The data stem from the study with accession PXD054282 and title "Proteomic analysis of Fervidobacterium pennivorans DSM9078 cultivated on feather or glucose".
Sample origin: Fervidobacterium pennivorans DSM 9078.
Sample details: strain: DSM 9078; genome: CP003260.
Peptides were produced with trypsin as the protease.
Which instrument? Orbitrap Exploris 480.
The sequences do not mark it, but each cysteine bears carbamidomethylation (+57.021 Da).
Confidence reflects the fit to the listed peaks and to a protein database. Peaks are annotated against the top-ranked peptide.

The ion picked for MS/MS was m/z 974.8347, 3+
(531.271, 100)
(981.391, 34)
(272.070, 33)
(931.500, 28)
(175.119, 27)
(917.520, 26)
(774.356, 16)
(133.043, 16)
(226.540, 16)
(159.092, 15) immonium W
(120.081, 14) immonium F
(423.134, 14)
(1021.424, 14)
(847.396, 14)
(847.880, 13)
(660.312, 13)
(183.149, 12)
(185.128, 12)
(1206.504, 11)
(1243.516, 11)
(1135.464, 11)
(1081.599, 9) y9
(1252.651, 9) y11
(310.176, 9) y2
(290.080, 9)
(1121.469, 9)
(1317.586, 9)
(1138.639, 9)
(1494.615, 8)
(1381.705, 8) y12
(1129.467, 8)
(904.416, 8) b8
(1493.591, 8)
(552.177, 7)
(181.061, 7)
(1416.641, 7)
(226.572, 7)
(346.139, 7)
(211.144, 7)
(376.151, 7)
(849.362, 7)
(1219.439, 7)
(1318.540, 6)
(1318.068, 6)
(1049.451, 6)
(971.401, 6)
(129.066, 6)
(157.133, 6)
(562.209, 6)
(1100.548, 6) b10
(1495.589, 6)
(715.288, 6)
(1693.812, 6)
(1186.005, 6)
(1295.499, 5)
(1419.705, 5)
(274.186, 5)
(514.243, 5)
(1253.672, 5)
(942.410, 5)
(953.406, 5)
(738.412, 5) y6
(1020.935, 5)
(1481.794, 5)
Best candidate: WSTGDTKQPVTLQVENGPFVDTIVYK
Estimated confidence: 90%
Alternatives: none found
Molecular formula: C133H204N32O42 | Monoisotopic mass: 2921.4811 Da | Mass error: +0.4 ppm | Cleavages seen: 7 of 25 | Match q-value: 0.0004 | Species: Fervidobacterium pennivorans | Measured neutral mass: 2921.482 Da